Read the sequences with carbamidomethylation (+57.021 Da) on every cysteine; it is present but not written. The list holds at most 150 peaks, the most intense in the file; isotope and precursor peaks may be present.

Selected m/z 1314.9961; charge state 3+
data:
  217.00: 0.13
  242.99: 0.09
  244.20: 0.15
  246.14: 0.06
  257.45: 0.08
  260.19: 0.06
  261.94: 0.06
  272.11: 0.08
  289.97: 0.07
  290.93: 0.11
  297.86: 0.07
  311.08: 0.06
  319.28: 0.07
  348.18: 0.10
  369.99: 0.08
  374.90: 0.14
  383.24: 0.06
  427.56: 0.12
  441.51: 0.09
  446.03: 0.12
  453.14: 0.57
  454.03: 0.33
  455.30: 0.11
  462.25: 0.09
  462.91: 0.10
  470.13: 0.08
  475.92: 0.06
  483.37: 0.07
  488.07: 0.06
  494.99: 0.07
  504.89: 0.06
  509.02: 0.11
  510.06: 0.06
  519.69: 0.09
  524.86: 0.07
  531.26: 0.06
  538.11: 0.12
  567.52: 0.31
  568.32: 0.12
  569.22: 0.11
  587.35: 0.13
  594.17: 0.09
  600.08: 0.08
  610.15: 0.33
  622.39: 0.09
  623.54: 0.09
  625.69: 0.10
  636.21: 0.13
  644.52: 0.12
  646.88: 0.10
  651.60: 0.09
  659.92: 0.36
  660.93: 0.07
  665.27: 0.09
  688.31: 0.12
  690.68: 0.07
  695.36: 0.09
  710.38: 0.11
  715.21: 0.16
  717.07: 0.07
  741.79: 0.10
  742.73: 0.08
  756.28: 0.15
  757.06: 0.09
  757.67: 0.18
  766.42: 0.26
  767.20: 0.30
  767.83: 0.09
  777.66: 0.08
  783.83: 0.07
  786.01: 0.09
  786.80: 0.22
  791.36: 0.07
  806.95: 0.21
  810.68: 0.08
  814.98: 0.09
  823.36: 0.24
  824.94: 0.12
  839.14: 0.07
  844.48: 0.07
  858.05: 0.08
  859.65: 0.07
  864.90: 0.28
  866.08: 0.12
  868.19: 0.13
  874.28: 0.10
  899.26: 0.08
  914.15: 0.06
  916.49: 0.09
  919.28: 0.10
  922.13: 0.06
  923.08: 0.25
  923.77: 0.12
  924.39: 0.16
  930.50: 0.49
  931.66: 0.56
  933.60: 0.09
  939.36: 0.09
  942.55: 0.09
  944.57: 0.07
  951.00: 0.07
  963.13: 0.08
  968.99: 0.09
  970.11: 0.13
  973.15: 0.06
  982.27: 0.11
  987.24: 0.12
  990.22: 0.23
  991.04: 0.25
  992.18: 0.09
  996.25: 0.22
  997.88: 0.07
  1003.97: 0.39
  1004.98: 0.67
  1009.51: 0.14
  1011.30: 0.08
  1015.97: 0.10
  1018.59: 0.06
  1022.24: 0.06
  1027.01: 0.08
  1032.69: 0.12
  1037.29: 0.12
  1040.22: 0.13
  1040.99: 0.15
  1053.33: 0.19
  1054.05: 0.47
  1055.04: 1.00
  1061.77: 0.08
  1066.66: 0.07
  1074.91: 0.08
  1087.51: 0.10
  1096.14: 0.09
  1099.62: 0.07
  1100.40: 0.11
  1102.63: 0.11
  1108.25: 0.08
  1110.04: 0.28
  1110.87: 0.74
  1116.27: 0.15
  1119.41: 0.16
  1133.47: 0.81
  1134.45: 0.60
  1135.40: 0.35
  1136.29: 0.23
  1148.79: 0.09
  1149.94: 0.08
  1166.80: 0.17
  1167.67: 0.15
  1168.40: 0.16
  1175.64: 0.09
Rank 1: LMNAGIRPHNNVVDITNFVLLEYGQ[+0.9840]PLHAFDYDR
Match probability: 0.65
Other candidates: LMNAGIRPHNNVVDITNFVLLEYGQPLHAFDYDR as its M+1 isotope (0.10)
Measured neutral mass: 3941.966 Da
Interpreted peaks (first sequence): y9 = 1133.47, y9 isotope = 1134.45, y3 = 453.14, b17(2+) = 930.50, b18(2+) = 1003.97, b11(2+) = 610.15, y19(3+) = 767.20, b20(2+) = 1110.04, b14(2+) = 766.42, y7 = 923.08, b19(2+) or b28(3+) = 1053.33, b21(2+) = 1166.80, y5 = 715.21, b7 = 756.28, a2 = 217.00, y6 = 786.01, b6 = 600.08, b5-17 = 470.13, y2 = 289.97, y18(2+) = 1099.62

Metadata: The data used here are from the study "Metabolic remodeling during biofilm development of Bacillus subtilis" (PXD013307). Sample origin: Bacillus subtilis subsp. subtilis NCIB 3610 = ATCC 6051 = DSM 10. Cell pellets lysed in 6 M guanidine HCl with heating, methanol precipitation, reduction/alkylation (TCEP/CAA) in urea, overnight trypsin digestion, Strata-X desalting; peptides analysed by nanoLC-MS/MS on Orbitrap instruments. The sample: strain: NCIB 3610; material: pellicle biofilm cells; time: 28 h. Cleaved with trypsin. Acquired with HCD fragmentation. MS2 resolution: low (0.5 m/z tolerance).